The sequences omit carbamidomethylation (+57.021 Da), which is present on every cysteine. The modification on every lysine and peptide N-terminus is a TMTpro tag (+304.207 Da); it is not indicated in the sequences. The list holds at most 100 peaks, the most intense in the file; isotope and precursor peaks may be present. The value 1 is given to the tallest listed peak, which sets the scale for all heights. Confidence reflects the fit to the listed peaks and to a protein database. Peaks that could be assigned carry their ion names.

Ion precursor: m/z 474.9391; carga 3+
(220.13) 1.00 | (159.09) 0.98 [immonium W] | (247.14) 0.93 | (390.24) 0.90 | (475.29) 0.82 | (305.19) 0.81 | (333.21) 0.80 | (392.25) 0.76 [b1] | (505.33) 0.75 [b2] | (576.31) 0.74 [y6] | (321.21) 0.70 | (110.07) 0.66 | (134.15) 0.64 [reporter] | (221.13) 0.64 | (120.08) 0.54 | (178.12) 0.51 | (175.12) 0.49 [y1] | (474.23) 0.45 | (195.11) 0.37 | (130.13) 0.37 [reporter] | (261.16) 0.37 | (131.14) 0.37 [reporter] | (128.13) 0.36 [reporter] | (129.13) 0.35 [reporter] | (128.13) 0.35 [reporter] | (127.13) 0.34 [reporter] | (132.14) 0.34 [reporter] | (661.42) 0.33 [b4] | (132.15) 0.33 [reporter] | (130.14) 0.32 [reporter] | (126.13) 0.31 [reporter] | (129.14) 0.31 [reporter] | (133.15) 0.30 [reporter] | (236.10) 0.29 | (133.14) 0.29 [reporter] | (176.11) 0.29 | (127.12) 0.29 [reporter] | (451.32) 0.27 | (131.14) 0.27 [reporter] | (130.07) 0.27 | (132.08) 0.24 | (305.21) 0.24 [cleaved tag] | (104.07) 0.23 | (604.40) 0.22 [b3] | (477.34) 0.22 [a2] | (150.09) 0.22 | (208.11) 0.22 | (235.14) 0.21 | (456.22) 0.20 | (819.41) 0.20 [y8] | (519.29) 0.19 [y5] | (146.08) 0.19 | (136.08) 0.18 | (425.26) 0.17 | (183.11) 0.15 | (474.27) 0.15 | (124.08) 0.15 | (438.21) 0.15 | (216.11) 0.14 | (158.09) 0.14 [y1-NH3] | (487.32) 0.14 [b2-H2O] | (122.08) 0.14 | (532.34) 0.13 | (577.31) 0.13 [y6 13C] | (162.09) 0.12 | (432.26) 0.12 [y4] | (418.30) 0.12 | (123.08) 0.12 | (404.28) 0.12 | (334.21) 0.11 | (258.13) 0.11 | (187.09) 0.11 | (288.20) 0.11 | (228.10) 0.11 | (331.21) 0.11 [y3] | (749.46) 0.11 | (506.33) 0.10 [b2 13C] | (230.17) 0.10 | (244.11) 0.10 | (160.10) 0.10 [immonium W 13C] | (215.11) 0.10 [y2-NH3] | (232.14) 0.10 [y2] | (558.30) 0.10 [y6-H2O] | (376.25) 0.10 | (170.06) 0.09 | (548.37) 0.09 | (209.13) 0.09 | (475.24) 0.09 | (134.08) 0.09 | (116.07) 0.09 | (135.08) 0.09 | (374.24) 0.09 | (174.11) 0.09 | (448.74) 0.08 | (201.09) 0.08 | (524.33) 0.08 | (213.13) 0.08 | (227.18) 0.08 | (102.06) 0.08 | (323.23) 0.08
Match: SIVGWGSTVGR (secure)
Mods: only the fixed ones
Chemical formula: C57[13C]7H104N16[15N]2O18
Matched intensity: 42%
Bond coverage: 10 of 10
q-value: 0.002
Protein match: Mannose-1-phosphate guanylyltransferase regulatory subunit alpha (GMPPA, Q96IJ6)
Location: 339-349
Protein's organism: Homo sapiens
Peptide ends: one end was not made by the enzyme
Order not shown by the fragments: none

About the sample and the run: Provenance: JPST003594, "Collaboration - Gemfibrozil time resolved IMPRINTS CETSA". The origin of the sample is Homo sapiens. The peptides come from proteins digested with trypsin. Fragmentation: HCD; instrument: Q Exactive.